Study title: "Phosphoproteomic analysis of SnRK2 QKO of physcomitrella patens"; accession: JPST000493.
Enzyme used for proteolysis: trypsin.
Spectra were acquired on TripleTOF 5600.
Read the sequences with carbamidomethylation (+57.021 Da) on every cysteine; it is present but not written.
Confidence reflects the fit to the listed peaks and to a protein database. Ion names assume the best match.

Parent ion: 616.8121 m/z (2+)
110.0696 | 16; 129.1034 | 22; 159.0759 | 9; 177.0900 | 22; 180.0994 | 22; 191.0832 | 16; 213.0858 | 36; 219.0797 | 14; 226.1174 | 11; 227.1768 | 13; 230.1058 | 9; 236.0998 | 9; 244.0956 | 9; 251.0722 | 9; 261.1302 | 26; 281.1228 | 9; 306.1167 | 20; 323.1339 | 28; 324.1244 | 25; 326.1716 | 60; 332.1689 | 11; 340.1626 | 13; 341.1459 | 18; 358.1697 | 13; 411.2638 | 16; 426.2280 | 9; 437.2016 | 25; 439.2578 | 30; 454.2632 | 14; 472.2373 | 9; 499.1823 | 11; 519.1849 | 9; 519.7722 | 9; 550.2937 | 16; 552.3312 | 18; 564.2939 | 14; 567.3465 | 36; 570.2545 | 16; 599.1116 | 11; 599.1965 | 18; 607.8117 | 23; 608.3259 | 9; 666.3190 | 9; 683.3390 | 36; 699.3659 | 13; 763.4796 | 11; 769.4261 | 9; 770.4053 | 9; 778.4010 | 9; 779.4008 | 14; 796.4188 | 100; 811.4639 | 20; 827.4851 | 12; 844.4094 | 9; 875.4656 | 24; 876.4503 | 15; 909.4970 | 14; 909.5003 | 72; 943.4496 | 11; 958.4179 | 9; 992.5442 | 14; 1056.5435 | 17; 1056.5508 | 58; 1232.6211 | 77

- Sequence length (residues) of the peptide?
  Residue count: 11.

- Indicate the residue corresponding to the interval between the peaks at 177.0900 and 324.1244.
  That is a gap of 147.0344, so it matches methionine (M) with oxidation (residue mass 147.0354).

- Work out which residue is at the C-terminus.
  Serine [S].

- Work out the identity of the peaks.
  177.0900 [y2], 324.1244 [y3], 437.2016 [y4], 550.2937 [y5], 778.4010 [y7], 875.4656 [y8], 358.1697 [b3], 570.2545 [b5], 683.3390 [b6], 796.4188 [b7], 909.5003 [b8], 1056.5435 [b9], 564.2939 [b10^2], 159.0759 [y2-H2O], 306.1167 [y3-H2O], 811.4639 [y8-CH4SO], 340.1626 [b3-H2O], 341.1459 [b3-NH3], 666.3190 [b6-NH3], 779.4008 [b7-NH3], 992.5442 [b9-CH4SO], 519.7722 [b9-H2O^2], 607.8117 [prec-H2O^2], 1232.6211 [prec], 326.1716 [int. PDL], 439.2578 [int. PDLI]

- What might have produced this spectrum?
  - DNKPDLILM[+15.9949]AS (99%)

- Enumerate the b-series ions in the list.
  b3, b5, b6, b7, b8, b9 and b10.

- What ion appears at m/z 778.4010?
  You are looking at y7 at m/z 778.4010, which corresponds to the last 7 residues (DLILMAS), charge 1+.

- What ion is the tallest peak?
  At m/z 796.4188 the ion is b7, which denotes the first 7 residues (DNKPDLI), charge 1+.

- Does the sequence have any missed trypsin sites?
  There are none.